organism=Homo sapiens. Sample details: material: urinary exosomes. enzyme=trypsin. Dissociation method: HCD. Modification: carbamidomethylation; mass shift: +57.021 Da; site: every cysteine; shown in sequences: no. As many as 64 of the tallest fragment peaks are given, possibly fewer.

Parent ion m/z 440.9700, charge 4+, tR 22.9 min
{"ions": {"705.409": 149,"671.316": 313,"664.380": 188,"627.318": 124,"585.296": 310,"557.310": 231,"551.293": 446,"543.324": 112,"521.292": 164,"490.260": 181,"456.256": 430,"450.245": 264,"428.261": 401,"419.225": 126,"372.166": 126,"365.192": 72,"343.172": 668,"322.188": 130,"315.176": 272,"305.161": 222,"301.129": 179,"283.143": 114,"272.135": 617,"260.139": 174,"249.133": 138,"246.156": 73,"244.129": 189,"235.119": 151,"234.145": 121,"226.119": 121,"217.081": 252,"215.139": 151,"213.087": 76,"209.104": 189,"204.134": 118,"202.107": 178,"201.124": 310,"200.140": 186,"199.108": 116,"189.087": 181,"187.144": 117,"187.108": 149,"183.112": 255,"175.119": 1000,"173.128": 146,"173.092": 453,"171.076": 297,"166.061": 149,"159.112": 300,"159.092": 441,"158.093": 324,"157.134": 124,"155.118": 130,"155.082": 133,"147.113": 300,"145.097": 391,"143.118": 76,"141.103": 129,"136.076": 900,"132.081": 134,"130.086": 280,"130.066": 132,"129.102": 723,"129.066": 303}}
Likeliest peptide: RDALEVTWYHAANSK
Confidence: 90%
Mods: none
Formula: C78H117N23O24
Precursor error: -7.5 ppm
Protein: Protein FAM151A (FAM151A, Q8WW52)
Position in protein: 65-79
Species: Homo sapiens
Order taken from the database: R1-D2, V6-Y9, A12-N13
Labelled peaks:
136.076  Y immonium
129.102  y_1-H2O
343.172  b_3
272.135  b_2
159.092  W immonium
456.256  b_4
428.261  a_4
585.296  b_5
147.113  y_1
130.086  y_1-NH3
315.176  a_3
305.161  y_6-H2O^2
490.260  y_5
419.225  y_4
372.166  int YHA
627.318  y_6
234.145  y_2